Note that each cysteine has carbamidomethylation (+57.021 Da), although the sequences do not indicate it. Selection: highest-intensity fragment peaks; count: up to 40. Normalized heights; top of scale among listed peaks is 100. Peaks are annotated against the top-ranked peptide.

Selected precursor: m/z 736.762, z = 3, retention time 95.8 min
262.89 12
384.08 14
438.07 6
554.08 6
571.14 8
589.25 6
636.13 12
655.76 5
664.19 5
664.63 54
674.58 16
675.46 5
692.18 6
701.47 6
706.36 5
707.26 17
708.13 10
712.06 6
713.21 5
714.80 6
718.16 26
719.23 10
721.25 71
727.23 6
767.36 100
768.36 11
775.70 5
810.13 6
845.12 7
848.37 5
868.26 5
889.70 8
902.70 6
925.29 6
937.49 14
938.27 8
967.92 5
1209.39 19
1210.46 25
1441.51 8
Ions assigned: 384.08 (y7^2+) | 571.14 (y5) | 636.13 (b13^2+) | 655.76 (b14-18^2+) | 664.19 (a7) | 664.63 (b14^2+) | 692.18 (b7) | 707.26 (y21-18^3+ or y21-17^3+) | 721.25 (b15^2+) | 767.36 (y7) | 768.36 (y7 isotope) | 925.29 (y18^2+) | 937.49 (y9) | 967.92 (b20^2+) | 1441.51 (b15)
First choice: ATDAADFKPLVAAGIPVVVVVR (confidence 90%)
Mods: none
Molecular formula: C102H170N26O28
Monoisotopic mass: 2207.2678 Da
Matched intensity: 60%
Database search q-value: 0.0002
Observed mass: 2207.264 Da
Stretches of unproven order: A1-A4, A5-F7, K8-A13, P16-V17, V21-R22

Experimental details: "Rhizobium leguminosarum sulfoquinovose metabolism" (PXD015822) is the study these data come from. Organism of origin: Rhizobium cf. leguminosarum. Protease for the digest: trypsin. Run on LTQ Orbitrap Elite, fragmented with CID. Fragment masses are of low resolution, good to about 0.5 m/z.